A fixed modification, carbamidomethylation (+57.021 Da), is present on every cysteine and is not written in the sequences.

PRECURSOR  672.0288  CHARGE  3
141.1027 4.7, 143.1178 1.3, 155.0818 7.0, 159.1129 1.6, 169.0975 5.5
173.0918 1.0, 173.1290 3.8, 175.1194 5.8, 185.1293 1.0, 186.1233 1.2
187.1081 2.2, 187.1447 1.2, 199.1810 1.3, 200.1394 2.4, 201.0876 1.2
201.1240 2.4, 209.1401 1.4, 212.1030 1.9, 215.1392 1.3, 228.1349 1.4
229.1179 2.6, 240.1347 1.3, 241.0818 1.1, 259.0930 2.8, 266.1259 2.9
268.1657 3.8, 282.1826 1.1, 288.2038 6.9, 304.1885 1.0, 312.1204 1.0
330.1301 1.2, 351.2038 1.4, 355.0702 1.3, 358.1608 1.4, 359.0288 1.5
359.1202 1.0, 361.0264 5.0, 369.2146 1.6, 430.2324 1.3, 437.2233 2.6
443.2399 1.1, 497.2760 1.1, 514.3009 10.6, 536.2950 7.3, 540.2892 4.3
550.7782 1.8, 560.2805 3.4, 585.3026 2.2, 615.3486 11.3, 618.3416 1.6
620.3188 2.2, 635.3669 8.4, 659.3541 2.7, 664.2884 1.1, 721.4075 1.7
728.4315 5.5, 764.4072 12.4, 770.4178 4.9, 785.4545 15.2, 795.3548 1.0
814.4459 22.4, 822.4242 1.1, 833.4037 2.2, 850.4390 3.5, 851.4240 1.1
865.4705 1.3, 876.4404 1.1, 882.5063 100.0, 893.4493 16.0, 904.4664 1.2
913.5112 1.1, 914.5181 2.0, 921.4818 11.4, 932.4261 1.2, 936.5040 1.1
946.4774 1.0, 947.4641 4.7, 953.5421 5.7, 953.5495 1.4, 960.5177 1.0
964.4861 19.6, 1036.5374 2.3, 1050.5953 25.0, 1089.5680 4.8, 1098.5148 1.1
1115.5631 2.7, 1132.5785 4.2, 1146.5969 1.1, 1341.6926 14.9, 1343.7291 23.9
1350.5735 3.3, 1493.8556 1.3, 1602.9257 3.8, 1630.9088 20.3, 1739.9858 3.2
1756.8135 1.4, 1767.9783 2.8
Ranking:
#1 HQK[Carbamyl]VVEEAPAPGITPELR (confidence 0.90)
Modified residues: carbamylation on K3 | Formula: C88H144N26O28 | Monoisotopic mass: 2013.0643 Da | Error: +0.1 ppm | Matched intensity: 61% | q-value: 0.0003
Labelled peaks:
- y1, 175.1194
- y2, 288.2038
- y4, 514.3009
- y5, 615.3486
- y6, 728.4315
- y7, 785.4545
- y8, 882.5063
- y9, 953.5421
- y10, 1050.5953
- b2, 266.1259
- b3, 437.2233
- b4, 536.2950
- b5, 635.3669
- b6, 764.4072
- b7, 893.4493
- b8, 964.4861
- b10, 1132.5785
- y4-NH3, 497.2760
- b5-NH3, 618.3416
- b8-H2O, 946.4774
- b8-NH3, 947.4641
- int(AP-CO), 141.1027
- int(PG), 155.0818
- int(AP), 169.0975
- int(EA-CO), 173.0918
- int(IT-CO), 187.1447
- int(EA), 201.0876
- int(VE-CO), 201.1240
- int(IT), 215.1392
- int(VE), 229.1179
- int(APA), 240.1347
- int(EE-H2O), 241.0818
- int(EE), 259.0930
- int(PGI), 268.1657
- int(EEA-H2O), 312.1204
- int(EEA), 330.1301
- int(VEE), 358.1608
- int(PGIT), 369.2146

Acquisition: Source organism: Enterobacter cloacae. Conditions of this sample: strain: ATCC 23355; material: cell lysate; extract: streptavidin enrichment of click-labelled proteins. The protease here was trypsin. The peptides were measured on Q Exactive Plus. Multiply charged fragments may be listed at their singly charged m/z, since the data were charge-deconvoluted.